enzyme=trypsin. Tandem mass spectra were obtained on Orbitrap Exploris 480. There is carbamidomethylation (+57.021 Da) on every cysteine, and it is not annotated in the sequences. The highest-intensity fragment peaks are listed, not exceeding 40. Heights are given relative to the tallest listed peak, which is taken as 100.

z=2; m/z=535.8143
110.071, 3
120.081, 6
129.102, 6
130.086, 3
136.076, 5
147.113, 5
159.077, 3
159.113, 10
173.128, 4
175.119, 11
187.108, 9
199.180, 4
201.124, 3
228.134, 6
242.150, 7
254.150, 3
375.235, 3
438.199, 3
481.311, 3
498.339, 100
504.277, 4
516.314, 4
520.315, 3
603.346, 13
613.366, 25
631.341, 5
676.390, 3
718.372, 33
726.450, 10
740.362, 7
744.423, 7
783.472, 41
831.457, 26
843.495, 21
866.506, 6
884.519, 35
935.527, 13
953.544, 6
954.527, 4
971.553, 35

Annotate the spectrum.
175.119: y1 +R
516.314: y4 +ELV
631.341: y5 +D
744.423: y6 +I
843.495: y7 +V
971.553: y8 +Q
228.134: b2 +VQ
953.544: y8-H2O
954.527: y8-NH3

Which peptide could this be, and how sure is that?
VQVIDELVR (firm, 99%)